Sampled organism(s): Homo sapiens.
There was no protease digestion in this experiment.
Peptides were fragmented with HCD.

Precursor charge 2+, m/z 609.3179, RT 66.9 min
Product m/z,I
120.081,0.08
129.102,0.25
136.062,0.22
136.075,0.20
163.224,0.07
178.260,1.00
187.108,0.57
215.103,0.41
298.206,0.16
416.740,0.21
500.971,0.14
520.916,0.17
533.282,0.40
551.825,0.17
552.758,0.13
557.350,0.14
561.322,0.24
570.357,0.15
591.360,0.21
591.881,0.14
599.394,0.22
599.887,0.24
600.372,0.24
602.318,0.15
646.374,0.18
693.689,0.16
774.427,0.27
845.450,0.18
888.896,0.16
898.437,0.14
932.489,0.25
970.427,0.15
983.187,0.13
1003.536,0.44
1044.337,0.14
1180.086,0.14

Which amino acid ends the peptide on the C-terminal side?
R (arginine).

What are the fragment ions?
533.28 (y4) | 646.37 (y5) | 774.43 (y6) | 845.45 (y7) | 932.49 (y8) | 1003.54 (y9) | 215.10 (b2) | 187.11 (a2) | 120.08 (imm F)

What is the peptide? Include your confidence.
DVASAQLPNFR
Match probability: 99%

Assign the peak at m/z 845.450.
At m/z 845.450: y7, corresponding to the last 7 residues (AQLPNFR), charge 1+.

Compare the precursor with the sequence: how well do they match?
Theoretical m/z 609.3173; mass error +1.0 ppm.

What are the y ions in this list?
y4, y5, y6, y7, y8 and y9.